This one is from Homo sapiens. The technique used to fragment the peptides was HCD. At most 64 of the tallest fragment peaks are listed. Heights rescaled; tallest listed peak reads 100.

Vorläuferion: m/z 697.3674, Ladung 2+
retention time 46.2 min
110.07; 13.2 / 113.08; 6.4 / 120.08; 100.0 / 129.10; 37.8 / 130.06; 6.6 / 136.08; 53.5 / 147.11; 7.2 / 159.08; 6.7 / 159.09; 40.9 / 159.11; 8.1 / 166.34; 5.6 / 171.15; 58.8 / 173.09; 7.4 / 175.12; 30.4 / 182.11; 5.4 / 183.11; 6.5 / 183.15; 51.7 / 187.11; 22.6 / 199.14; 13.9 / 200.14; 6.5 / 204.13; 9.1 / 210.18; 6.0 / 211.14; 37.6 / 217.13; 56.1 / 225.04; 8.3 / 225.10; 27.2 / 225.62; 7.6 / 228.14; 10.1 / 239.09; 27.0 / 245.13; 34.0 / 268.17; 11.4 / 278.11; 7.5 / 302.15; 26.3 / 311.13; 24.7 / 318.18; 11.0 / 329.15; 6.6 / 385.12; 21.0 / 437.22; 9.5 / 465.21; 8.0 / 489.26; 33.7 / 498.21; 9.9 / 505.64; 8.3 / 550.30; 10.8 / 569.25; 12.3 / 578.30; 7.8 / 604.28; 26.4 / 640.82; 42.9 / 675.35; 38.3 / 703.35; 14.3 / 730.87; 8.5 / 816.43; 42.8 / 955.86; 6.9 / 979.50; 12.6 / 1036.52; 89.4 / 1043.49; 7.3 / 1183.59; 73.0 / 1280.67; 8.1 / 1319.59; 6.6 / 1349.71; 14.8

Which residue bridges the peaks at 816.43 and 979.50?
Subtraction gives 163.07, which matches the residue mass of tyrosine (Y) (163.06).

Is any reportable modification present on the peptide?
No modification to report.

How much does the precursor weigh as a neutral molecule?
The m/z less the proton mass (1.00728), all multiplied by 2, is 1392.720 Da.

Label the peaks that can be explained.
y1 175.12; y3 489.26; y4 604.28; y5 703.35; y6 816.43; y7 979.50; y8 1036.52; y9 1183.59; y10²⁺ 640.82; b2 211.14; b5 578.30; a2 183.15; a5 550.30; int(PF-CO) 217.13; int(PF) 245.13; int(PFG) 302.15; int(PFGY) 465.21; imm. F 120.08; imm. Y 136.08; imm. W 159.09

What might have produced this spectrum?
#1 LPFGYLVDQWR	secure

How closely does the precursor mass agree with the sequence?
Calc. m/z 697.3668, error +0.9 ppm.

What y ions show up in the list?
y1, y3, y4, y5, y6, y7, y8, y9 and y10.

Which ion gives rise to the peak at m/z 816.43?
What appears at m/z 816.43 is y6, namely the last 6 residues (LVDQWR), charge 1+.

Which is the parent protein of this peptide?
Angiotensin-converting enzyme (ACE, P12821), residues 465 to 475.